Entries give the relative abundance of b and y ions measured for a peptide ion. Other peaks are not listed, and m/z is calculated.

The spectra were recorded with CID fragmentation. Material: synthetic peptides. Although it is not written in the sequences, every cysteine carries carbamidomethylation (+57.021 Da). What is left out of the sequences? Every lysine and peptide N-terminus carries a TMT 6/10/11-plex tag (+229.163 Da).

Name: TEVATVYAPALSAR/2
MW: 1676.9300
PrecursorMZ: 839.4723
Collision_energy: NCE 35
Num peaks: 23
331.218 160 b1
333.188 20 y3
446.272 30 y4
460.260 959 b2
517.309 10 y5
559.329 709 b3
560.311 110 y11^2
614.362 480 y6
630.366 569 b4
685.399 460 y7
731.414 490 b5
848.462 809 y8
947.531 490 y9
993.545 460 b7
1048.579 829 y10
1064.583 769 b8
1119.616 999 y11
1218.684 679 y12
1232.672 70 b10
1345.756 60 b11
1347.727 270 y13
1432.788 20 b12
1503.826 50 b13

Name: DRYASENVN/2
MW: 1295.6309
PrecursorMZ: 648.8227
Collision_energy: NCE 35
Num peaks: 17
345.197 110 b1
346.172 20 y3
368.203 10 b4^2
411.719 80 b5^2
475.215 270 y4
476.240 280 b6^2
501.298 70 b2
533.262 569 b7^2
562.247 50 y5
582.796 999 b8^2
633.284 200 y6
735.399 30 b4
822.431 20 b5
951.473 30 b6
952.448 80 y8
1065.516 70 b7
1164.585 40 b8

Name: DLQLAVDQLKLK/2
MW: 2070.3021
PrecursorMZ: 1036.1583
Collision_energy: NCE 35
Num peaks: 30
345.197 140 b1
376.276 250 y1
458.281 140 b2
489.360 140 y2
586.340 500 b3
601.897 40 y6^2
651.431 40 y7^2
686.950 130 y8^2
699.424 400 b4
743.492 80 y9^2
770.461 529 b5
791.982 280 b10^2
807.521 40 y10^2
846.618 370 y3
848.524 170 b11^2
864.063 579 y11^2
869.529 330 b6
959.702 320 y4
984.556 999 b7
1087.760 829 y5
1112.615 160 b8
1202.787 500 y6
1225.699 150 b9
1301.856 280 y7
1372.893 410 y8
1485.977 190 y9
1582.957 150 b10
1614.035 50 y10
1696.041 230 b11
1727.120 80 y11

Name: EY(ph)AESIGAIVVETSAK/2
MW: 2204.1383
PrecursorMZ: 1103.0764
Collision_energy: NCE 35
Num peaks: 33
359.213 60 b1
376.276 220 y1
447.313 140 y2
534.345 210 y3
602.242 100 b2
635.393 390 y4
658.903 20 y11^2
673.280 120 b3
702.419 30 y12^2
764.435 599 y5
766.940 60 y13^2
802.322 450 b4
863.504 679 y6
889.354 90 b5
923.974 50 y15^2
962.572 899 y7
1002.438 190 b6
1059.460 350 b7
1075.656 529 y8
1130.497 440 b8
1146.693 200 y9
1203.715 999 y10
1243.581 589 b9
1316.799 170 y11
1342.649 440 b10
1403.831 340 y12
1441.718 290 b11
1532.873 70 y13
1570.760 180 b12
1603.910 70 y14
1671.808 20 b13
1829.877 40 b15
1846.940 50 y15

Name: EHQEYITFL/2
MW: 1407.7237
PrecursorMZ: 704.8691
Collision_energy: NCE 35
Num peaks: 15
279.170 166 y2
377.190 55 b4^2
380.218 166 y3
458.722 555 b5^2
493.302 55 y4
496.272 111 b2
515.264 999 b6^2
565.788 888 b7^2
624.330 55 b3
639.322 611 b8^2
656.365 55 y5
753.373 166 b4
916.436 222 b5
1029.520 943 b6
1130.568 166 b7

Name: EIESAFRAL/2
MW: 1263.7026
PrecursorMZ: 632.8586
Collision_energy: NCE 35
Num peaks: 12
359.240 333 y3
472.297 151 b2
506.309 30 y4
531.793 939 b7^2
567.311 999 b8^2
577.346 969 y5
601.339 575 b3
664.378 545 y6
688.371 121 b4
759.409 454 b5
793.420 242 y7
906.504 545 y8

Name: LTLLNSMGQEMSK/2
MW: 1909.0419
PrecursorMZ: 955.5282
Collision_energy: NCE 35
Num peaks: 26
343.254 333 b1
376.276 619 y1
444.302 190 b2
463.308 143 y2
557.386 333 b3
594.348 285 y3
670.470 999 b4
677.339 95 y10^2
723.391 190 y4
733.881 143 y11^2
784.513 428 b5
851.449 190 y5
871.545 380 b6
908.471 571 y6
1002.586 238 b7
1039.511 285 y7
1059.607 95 b8
1126.543 285 y8
1187.666 143 b9
1240.586 523 y9
1316.708 333 b10
1353.670 380 y10
1447.749 95 b11
1466.754 190 y11
1534.781 285 b12
1567.802 333 y12

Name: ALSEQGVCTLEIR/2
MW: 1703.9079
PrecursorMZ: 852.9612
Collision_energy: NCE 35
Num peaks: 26
288.203 734 y2
301.207 673 b1
414.291 734 b2
417.246 92 y3
474.253 20 y8^2
501.323 449 b3
530.330 173 y4
602.803 214 y10^2
630.366 918 b4
631.377 560 y5
646.319 31 y11^2
758.425 826 b5
791.408 469 y6
815.446 744 b6
890.476 163 y7
914.514 805 b7
947.498 744 y8
1074.545 316 b8
1075.556 979 y9
1175.593 184 b9
1204.599 377 y10
1288.677 235 b10
1291.631 918 y11
1404.715 550 y12
1417.719 999 b11
1530.803 336 b12

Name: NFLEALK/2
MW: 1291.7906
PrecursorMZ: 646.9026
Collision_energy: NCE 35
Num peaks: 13
344.213 420 b1
345.223 30 y4^2
376.276 559 y1
489.360 400 y2
491.282 629 b2
560.397 999 y3
604.366 559 b3
689.440 769 y4
733.408 989 b4
802.524 729 y5
804.445 629 b5
917.529 450 b6
949.592 490 y6

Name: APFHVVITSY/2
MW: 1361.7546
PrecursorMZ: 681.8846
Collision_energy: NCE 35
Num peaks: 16
269.113 30 y2
301.207 20 b1
370.161 40 y3
391.232 649 b5^2
440.766 999 b6^2
483.245 160 y4
497.308 819 b7^2
545.328 120 b3
547.832 340 b8^2
582.313 220 y5
591.348 140 b9^2
781.456 180 b5
818.441 10 y7
880.524 220 b6
993.608 110 b7
1062.562 10 y9